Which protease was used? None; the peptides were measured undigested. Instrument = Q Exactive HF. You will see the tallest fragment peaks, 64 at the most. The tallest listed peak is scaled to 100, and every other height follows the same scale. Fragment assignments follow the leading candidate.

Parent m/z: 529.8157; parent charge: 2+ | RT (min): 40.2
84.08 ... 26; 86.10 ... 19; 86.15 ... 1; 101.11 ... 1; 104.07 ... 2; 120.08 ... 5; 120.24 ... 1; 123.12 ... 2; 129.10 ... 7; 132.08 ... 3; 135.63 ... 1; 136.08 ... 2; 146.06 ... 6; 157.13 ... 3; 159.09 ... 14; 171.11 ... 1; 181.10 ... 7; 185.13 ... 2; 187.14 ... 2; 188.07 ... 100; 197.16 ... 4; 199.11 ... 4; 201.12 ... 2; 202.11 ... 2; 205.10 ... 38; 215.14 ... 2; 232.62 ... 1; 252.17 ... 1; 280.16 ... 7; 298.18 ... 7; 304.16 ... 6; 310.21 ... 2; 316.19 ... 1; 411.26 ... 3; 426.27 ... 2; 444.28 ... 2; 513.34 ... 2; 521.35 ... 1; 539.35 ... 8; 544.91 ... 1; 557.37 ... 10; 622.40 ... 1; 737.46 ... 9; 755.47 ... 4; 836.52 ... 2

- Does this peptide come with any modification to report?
  None.

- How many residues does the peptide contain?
  Peptide length = 9 residues.

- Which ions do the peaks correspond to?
  K-17 immonium at 84.08; L/I immonium at 86.10; a1 at 101.11; W immonium at 159.09; y1 at 205.10; PTV-18 internal at 280.16; PTV internal at 298.18; y2 at 304.16; TLT internal at 316.19; LPTV internal at 411.26; b4-18 at 426.27; b4 at 444.28; b5-18 at 539.35; b5 at 557.37; b7-18 at 737.46; b7 at 755.47; b8-18 at 836.52

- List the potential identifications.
  KTLTLPTVW
Posterior probability: 0.99
Close rivals: none

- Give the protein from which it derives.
  Lipase maturation factor 2 (LMF2, Q9BU23), residues 362 to 370.

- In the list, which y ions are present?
  y1 and y2.

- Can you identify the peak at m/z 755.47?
  The m/z 755.47 peak is b7, meaning the first 7 residues (KTLTLPT), charge 1+.

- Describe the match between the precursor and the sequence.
  The deviation from the calculated m/z of 529.8159 is -0.3 ppm.